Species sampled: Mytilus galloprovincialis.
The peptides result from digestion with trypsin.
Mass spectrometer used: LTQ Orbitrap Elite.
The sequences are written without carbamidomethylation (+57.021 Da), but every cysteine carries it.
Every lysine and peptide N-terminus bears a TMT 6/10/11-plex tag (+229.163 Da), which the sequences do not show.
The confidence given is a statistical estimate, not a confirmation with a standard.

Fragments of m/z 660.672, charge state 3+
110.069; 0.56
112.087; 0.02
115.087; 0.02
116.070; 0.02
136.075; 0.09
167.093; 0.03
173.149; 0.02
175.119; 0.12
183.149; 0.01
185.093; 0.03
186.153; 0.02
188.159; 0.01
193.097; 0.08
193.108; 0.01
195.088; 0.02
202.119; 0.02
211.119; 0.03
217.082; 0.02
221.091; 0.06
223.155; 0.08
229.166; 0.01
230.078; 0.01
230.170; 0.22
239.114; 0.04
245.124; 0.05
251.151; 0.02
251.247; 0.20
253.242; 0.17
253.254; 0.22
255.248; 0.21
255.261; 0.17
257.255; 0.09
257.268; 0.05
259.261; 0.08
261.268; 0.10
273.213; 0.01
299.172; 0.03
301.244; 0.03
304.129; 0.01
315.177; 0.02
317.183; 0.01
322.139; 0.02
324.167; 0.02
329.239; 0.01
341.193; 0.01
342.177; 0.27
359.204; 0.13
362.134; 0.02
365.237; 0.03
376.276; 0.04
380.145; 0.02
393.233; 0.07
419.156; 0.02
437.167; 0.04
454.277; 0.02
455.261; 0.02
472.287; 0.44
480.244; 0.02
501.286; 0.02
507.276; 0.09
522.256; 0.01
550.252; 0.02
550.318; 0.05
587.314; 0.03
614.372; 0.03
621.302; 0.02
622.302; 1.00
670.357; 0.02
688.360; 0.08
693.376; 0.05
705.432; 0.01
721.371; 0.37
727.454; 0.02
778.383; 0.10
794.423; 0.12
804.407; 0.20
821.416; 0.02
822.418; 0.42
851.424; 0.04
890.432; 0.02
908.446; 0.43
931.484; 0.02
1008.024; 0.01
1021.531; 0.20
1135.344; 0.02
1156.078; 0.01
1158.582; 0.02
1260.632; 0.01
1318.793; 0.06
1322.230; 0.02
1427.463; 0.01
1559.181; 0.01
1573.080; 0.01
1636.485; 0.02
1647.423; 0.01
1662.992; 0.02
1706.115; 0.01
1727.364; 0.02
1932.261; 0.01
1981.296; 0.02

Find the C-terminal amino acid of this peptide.
It is arginine (R).

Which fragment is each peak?
175.119 is y1; 359.204 is y3; 472.287 is y4; 587.314 is y5; 688.360 is y6; 851.424 is y7; 908.446 is y8; 1021.531 is y9; 1158.582 is y10; 393.233 is b1; 507.276 is b2; 622.302 is b3; 721.371 is b4; 822.418 is b5; 480.244 is b6^2; 245.124 is y2-NH3; 341.193 is y3-H2O; 342.177 is y3-NH3; 454.277 is y4-H2O; 455.261 is y4-NH3; 670.357 is y6-H2O; 890.432 is y8-H2O; 804.407 is b5-H2O; 365.237 is a1; 693.376 is a4; 794.423 is a5; 185.093 is internal-PS; 193.097 is internal-GY-CO; 211.119 is internal-TH-CO; 217.082 is internal-TD; 221.091 is internal-GY; 223.155 is internal-HI-CO; 230.078 is internal-ND; 239.114 is internal-TH; 251.151 is internal-HI; 304.129 is internal-GYT-H2O; 322.139 is internal-GYT; 362.134 is internal-YTD-H2O; 380.145 is internal-YTD; 437.167 is internal-GYTD; 112.087 is imm R-NH3; 136.075 is imm Y; 230.170 is whole tag

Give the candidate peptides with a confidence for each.
#1 YNDVTHIGYTDLPSR | 0.99

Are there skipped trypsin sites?
There are none.

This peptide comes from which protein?
NAD(P) transhydrogenase, mitochondrial (MGAL_10B079845, A0A8B6HSX3), residues 357 to 371.

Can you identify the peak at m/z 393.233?
The peak at m/z 393.233 belongs to b1, i.e. the first residue (Y), charge 1+.